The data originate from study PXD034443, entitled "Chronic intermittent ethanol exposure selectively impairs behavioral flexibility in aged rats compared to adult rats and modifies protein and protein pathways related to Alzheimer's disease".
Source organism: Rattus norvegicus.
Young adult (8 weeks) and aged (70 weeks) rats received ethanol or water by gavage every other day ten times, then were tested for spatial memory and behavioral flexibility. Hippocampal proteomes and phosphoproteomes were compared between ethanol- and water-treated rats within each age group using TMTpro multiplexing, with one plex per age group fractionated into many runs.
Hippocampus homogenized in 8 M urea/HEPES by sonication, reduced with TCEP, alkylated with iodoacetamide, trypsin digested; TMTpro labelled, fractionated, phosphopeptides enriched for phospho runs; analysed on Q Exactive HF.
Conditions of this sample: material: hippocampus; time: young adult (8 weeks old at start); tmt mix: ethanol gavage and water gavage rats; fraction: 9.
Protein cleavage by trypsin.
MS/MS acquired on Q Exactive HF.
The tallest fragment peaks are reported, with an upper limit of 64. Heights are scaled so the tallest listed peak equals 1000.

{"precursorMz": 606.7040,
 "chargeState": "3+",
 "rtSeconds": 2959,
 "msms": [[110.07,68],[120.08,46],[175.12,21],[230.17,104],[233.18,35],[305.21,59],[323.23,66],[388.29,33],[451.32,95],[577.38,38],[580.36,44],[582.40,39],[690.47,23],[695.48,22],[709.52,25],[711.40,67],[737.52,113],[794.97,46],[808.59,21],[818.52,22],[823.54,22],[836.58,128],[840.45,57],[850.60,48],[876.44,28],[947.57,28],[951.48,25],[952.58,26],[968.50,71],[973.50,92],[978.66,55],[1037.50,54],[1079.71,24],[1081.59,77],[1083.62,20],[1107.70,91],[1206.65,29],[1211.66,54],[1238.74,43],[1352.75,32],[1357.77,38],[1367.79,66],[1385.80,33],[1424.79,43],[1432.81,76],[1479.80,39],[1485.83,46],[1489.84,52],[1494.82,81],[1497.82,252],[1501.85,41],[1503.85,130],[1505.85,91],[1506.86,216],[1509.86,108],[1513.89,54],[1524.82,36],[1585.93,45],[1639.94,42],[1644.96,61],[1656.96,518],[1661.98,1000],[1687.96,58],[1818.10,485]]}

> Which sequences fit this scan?
(tmtpro)-K(tmtpro)IQEMEK(tmtpro) - 99%

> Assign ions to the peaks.
tag ion 305.21, y1 451.32, y2 580.36, a1 709.52, y3 711.40, b1 737.52, y4 840.45, b2 850.60, y5-NH3 951.48, y5 968.50, b3 978.66, a4 1079.71, y6 1081.59, b4 1107.70, b5 1238.74, b6 1367.79, p 1818.10

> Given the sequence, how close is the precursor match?
Error in ppm: 0.0 (calculated m/z 606.7040).

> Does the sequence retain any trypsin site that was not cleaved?
1 missed: after K1.

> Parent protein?
Spire-type actin nucleation factor 1 (Spire1, A0A0G2JZR0), residues 231 to 237; number of other genes with the same peptide: 1.

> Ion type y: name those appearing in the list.
y1, y2, y3, y4, y5 and y6.